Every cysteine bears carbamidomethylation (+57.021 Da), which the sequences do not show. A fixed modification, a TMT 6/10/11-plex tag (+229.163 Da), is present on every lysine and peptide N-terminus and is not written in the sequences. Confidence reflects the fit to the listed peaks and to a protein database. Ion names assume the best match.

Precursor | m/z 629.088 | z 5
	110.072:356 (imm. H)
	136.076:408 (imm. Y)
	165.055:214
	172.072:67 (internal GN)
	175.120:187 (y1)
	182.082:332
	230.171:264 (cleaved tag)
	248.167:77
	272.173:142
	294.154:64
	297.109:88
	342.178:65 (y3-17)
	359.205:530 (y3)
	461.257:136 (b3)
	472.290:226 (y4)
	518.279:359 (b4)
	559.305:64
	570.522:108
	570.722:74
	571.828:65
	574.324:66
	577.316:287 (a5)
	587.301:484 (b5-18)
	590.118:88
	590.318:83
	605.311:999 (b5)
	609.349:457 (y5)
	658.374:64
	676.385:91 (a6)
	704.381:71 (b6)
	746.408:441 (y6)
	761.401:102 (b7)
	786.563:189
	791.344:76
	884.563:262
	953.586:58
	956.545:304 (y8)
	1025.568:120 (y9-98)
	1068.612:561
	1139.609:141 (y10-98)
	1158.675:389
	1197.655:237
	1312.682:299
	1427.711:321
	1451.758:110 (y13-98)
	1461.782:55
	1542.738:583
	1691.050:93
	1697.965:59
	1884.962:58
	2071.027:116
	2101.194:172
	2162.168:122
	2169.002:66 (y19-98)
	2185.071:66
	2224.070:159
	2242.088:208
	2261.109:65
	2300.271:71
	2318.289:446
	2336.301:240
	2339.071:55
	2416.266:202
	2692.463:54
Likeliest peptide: SGSGSVGNGSSRYS(+79.97)PSQNS(+79.97)PIHHIPSR [tentative] / SGSGSVGNGS(+79.97)SRYSPSQNS(+79.97)PIHHIPSR [speculative] / SGSGSVGNGSS(+79.97)RYSPSQNS(+79.97)PIHHIPSR [speculative]
These differ only in where the modification sits.
Taxon: Homo sapiens
Neutral mass: 3140.404 Da

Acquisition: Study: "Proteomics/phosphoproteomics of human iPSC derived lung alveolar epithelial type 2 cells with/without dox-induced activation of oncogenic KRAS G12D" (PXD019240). The sample under study is from Homo sapiens. Experimental condition: strain: iPSC line with NKX2-1 GFP and SFTPC tdTomato reporters; material: iPSC-derived alveolar epithelial type 2 cells; genotype: doxycycline-inducible KRAS G12D in AAVS1; extract: phosphopeptide enrichment; tmt mix: doxycycline vs vehicle. Proteolysis: trypsin. Acquisition was done on Q Exactive HF-X. Charge deconvolution was applied to those fragments whose charge was readable.